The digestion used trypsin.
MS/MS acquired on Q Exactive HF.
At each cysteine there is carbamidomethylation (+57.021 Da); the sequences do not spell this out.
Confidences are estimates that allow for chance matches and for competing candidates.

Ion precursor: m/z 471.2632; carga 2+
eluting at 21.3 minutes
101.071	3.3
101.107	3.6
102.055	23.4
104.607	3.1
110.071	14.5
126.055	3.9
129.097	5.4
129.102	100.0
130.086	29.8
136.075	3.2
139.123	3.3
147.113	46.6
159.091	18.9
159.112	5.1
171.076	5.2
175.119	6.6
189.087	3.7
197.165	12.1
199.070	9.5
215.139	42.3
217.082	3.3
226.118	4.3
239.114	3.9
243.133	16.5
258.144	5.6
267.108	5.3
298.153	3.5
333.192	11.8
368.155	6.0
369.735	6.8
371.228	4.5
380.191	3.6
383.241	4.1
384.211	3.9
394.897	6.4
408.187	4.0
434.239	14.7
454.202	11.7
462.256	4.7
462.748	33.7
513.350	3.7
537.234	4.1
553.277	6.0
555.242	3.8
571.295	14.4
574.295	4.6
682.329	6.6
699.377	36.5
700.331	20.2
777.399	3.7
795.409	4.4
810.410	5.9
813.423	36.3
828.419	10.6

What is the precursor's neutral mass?
M = (m/z − 1.00728) × 2 = 940.512 Da.

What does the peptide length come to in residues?
Residues: 7.

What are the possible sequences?
#1 KLEHTWK (confidence 0.99)

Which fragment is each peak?
147.113 = y1+, 333.192 = y2+, 434.239 = y3+, 571.295 = y4+, 813.423 = y6+, 371.228 = b3+, 795.409 = b6+, 129.102 = y1-H2O+, 130.086 = y1-NH3+, 682.329 = y5-H2O+, 777.399 = b6-H2O+, 101.107 = a1+, 462.256 = parent-H2O++, 462.748 = parent-NH3++, 215.139 = internal LE-CO, 239.114 = internal HT, 243.133 = internal LE, 267.108 = internal EH, 368.155 = internal EHT, 380.191 = internal LEH, 102.055 = imm E, 110.071 = imm H, 159.091 = imm W

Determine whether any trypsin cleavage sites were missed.
The peptide has 1, after K1.

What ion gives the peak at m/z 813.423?
m/z 813.423 is y6+: the last 6 residues (LEHTWK), charge 1+.

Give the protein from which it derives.
Phosphatidylinositol 4-phosphate 5-kinase type-1 gamma (Pip5k1c, O70161), residues 408 to 414.

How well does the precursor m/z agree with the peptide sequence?
The calculated m/z equals 471.2638; accordingly, the error equals -1.3 ppm.